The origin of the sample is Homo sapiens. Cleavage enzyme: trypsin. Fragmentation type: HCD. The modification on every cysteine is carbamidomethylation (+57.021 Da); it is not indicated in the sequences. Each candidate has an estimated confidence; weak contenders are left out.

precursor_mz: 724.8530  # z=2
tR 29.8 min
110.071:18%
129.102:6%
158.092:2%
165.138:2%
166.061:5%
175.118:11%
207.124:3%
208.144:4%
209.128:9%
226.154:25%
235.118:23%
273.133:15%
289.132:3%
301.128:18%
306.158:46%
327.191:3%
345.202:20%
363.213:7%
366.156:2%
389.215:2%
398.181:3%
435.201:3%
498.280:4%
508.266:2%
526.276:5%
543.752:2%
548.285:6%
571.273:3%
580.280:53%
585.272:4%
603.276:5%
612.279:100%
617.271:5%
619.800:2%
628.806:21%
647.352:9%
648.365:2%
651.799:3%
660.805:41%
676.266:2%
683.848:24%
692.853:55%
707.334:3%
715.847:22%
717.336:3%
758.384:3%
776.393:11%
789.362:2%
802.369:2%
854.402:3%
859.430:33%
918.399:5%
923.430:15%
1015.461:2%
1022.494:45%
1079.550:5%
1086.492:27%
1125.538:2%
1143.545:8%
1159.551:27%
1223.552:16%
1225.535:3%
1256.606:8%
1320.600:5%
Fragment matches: imm. H = 110.071, y1-NH3+ = 158.092, y1+ = 175.118, internal PH-CO = 207.124, b2-H2O+ = 208.144, b2-NH3+ = 209.128, b2+ = 226.154, internal PH = 235.118, internal HY-CO = 273.133, y2-NH3+ = 289.132, internal HY = 301.128, y2+ = 306.158, b3-H2O+ = 345.202, b3+ = 363.213, internal PHY = 398.181, y3+ = 435.201, a4+ = 498.280, b4-H2O+ = 508.266, b4+ = 526.276, y8++ = 543.752, y4+ = 548.285, y9-CH4SO++ = 580.280, y9-H2O++ = 603.276, y9++ = 612.279, y10-CH4SO++ = 628.806, y5+ = 647.352, y10-H2O++ = 651.799, y10++ = 660.805, precursor-CH4SO++ = 692.853, precursor-H2O++ = 715.847, y6-H2O+ = 758.384, y6+ = 776.393, y7-CH4SO+ = 859.430, y7+ = 923.430, y8-CH4SO+ = 1022.494, b9-CH4SO+ = 1079.550, y8+ = 1086.492, b9-H2O+ = 1125.538, b9+ = 1143.545, y9-CH4SO+ = 1159.551, y9+ = 1223.552, y10-CH4SO+ = 1256.606, y10+ = 1320.600
Rank 1: KPHYM[Oxidation]EVLEMR
Confidence: confident
Mods: oxidation on M5
Matched intensity: 90%
Backbone bonds with an ion: 10 of 10
Source protein: DNA-directed RNA polymerase II subunit GRINL1A (POLR2M, P0CAP2)
Protein positions: 228-238
Species: Homo sapiens
Neutral mass: 1447.691 Da